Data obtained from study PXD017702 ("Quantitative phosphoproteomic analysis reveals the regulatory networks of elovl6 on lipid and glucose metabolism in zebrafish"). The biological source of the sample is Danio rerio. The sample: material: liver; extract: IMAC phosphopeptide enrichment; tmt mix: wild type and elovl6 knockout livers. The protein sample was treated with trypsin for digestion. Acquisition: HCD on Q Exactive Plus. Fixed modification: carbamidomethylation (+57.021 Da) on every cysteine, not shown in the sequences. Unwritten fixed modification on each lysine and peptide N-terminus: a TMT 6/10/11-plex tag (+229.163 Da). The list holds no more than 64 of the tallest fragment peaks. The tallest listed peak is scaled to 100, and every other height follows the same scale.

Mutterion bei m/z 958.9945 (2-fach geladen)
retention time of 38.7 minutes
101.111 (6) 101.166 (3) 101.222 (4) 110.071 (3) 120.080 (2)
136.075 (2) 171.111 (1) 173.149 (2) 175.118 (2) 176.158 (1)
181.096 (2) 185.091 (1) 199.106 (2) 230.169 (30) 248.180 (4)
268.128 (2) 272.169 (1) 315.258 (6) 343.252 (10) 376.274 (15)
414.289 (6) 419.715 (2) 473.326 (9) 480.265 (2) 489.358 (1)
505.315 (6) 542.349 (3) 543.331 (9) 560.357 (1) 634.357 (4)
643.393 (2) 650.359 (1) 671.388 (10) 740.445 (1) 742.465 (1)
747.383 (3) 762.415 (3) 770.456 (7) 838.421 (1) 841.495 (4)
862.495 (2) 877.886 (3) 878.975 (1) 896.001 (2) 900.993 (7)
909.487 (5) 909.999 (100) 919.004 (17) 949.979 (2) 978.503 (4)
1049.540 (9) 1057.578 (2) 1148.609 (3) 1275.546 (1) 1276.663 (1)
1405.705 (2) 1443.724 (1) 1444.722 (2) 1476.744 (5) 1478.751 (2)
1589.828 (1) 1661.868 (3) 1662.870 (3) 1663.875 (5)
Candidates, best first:
1. IAEQVAS(ph)FQEEK | near certain, 99%
Modified residues: phosphorylation on S7; Elemental formula: C76[13C]8H136N17[15N]2O29P; Theoretical neutral mass: 1915.9698 Da; Matched intensity: 70%; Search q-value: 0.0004; Protein: Catenin alpha-1 (ctnna1, Q9PVF8); Measured neutral mass: 1915.974 Da
Assigned peaks: imm. F at 120.080 | int. VA at 171.111 | cleaved tag at 230.169 | a1 at 315.258 | b1 at 343.252 | y1 at 376.274 | b2 at 414.289 | y2 at 505.315 | b3 at 543.331 | y3 at 634.357 | a4 at 643.393 | b4 at 671.388 | a5 at 742.465 | y4 at 762.415 | b5 at 770.456 | b6 at 841.495 | y5 at 909.487 | p-H3PO4++ at 909.999 | p-H2O++ at 949.979 | y6-H3PO4 at 978.503 | y7-H3PO4 at 1049.540 | b8-H3PO4 at 1057.578 | y8-H3PO4 at 1148.609 | y9-H3PO4 at 1276.663 | y10-H3PO4 at 1405.705 | b11-H3PO4 at 1443.724 | b11-H3PO4 13C at 1444.722 | y11-H3PO4 at 1476.744